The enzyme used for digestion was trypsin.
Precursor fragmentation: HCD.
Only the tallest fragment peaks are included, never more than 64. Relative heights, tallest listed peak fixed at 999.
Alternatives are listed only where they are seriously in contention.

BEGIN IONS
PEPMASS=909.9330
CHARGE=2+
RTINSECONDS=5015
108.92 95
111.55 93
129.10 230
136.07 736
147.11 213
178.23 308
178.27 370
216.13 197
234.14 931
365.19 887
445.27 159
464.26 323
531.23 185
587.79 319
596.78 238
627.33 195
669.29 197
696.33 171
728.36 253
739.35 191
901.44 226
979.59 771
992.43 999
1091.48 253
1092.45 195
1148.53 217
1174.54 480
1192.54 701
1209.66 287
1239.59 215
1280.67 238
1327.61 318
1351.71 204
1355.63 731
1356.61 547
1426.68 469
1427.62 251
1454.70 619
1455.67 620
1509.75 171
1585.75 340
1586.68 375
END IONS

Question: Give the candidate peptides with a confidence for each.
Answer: LSEERDFDVTYVMSK
Chance of being right: 0.99

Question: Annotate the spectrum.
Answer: 992.43 b8; 234.14 y2; 365.19 y3; 136.07 imm Y; 1355.63 b11; 1192.54 b10; 1454.70 b12; 1174.54 b10-H2O; 1426.68 a12; 1585.75 b13; 464.26 y4; 1327.61 a11; 728.36 y6; 1091.48 b9; 596.78 b10 2+; 129.10 y1-H2O; 147.11 y1; 216.13 y2-H2O; 627.33 y5

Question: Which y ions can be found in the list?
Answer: y1, y2, y3, y4, y5 and y6.

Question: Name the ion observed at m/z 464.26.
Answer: It is y4 at m/z 464.26: the last 4 residues (VMSK), charge 1+.